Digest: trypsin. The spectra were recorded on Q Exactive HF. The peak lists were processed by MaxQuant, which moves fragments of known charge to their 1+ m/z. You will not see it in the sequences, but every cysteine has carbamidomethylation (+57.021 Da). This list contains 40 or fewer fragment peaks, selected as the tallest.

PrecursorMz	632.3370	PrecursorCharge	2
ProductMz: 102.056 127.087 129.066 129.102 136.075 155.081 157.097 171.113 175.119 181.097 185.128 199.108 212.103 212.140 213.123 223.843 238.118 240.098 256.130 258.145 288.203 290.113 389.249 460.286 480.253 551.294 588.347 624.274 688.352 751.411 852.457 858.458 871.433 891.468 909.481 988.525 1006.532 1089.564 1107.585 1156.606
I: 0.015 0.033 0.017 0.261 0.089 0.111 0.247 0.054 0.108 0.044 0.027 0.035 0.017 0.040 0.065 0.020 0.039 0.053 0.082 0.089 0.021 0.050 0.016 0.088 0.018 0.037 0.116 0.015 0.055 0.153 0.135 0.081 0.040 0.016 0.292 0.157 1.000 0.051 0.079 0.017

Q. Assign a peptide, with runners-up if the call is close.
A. GVTPGTYQATIR - confident

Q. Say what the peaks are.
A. internal PG-CO 127.087; a2 129.102; imm(Y) 136.075; internal PG 155.081; b2 157.097; internal TP-CO 171.113; y1 175.119; internal TP-H2O 181.097; internal TP 199.108; internal TPG-H2O 238.118; internal TPG 256.130; b3 258.145; y2 288.203; y3 389.249; y4 460.286; y5 588.347; y6 751.411; y7 852.457; y8-H2O 891.468; y8 909.481; y9-H2O 988.525; y9 1006.532; b11 1089.564; y10 1107.585

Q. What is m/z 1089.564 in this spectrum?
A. You are looking at b11 at m/z 1089.564, which corresponds to the first 11 residues (GVTPGTYQATI), charge 1+.

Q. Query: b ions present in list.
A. b2, b3 and b11.

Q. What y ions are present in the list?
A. y1, y2, y3, y4, y5, y6, y7, y8, y9 and y10.